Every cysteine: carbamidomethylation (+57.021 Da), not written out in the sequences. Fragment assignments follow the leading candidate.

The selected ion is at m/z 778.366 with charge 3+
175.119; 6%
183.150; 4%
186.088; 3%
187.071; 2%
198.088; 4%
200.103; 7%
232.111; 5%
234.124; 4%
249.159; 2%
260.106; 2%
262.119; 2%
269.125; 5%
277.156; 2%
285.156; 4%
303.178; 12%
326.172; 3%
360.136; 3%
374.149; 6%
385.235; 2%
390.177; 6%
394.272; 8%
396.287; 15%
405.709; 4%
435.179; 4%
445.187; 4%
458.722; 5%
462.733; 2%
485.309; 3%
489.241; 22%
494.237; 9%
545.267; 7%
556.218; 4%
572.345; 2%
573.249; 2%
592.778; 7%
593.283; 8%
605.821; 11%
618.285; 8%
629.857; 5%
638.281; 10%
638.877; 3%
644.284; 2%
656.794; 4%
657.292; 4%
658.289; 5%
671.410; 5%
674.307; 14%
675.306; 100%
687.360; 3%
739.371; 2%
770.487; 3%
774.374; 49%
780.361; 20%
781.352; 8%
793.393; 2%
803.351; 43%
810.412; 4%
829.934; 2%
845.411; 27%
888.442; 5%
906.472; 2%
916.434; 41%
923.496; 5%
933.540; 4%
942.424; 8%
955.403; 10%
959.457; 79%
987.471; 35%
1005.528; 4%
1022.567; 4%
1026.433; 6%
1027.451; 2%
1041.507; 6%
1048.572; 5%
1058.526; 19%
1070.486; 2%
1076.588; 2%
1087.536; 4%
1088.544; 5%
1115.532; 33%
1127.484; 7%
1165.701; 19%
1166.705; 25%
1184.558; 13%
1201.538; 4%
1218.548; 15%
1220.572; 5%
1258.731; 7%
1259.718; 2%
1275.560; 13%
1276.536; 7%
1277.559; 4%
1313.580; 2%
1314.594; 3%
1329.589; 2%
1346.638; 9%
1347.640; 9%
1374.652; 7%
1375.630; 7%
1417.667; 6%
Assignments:
| m/z | ion |
|---|---|
| 175.119 | y1 +R |
| 303.178 | y2 +Q |
| 489.241 | y4 +GE |
| 618.285 | y5 +E |
| 675.306 | y6 +G |
| 774.374 | y7 +V |
| 845.411 | y8 +A |
| 959.457 | y9 +N |
| 1058.526 | y10 +V |
| 1218.548 | y11 +C |
| 545.267 | b4 |
| 674.307 | b5 +E |
| 803.351 | b6 +E |
| 916.434 | b7 +I |
| 458.722 | b7^2+ |
| 987.471 | b8 +A |
| 494.237 | b8^2+ |
| 1115.532 | b9 +Q |
| 1275.560 | b10 +C |
| 638.281 | b10^2+ |
| 780.361 | b13^2+ +VNA |
| 942.424 | y9-NH3 |
| 1041.507 | y10-NH3 |
| 1201.538 | y11-NH3 |
| 1329.589 | y12-NH3 |
| 888.442 | a7 |
| 1087.536 | a9 |
| 186.088 | NA internal |
| 187.071 | GE internal |
| 200.103 | AQ internal |
| 232.111 | CV-CO internal |
| 260.106 | CV internal |
| 285.156 | VNA internal |
| 360.136 | AQC internal |
| 374.149 | CVN internal |
| 445.187 | CVNA internal |
| 1088.544 | a9 isotope |
Likeliest peptide: RMAWEEIAQCVNAVGEGEQR
Match confidence: almost certain, 99%
Alternatives: none
Elemental formula: C96H153N31O33S2
Theoretical neutral mass: 2332.0688 Da
Explained intensity: 66%
Order not fixed by the main ion series: R1-W4, G17-E18

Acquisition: The specimen is from Homo sapiens. enzyme=trypsin. Acquired with HCD fragmentation.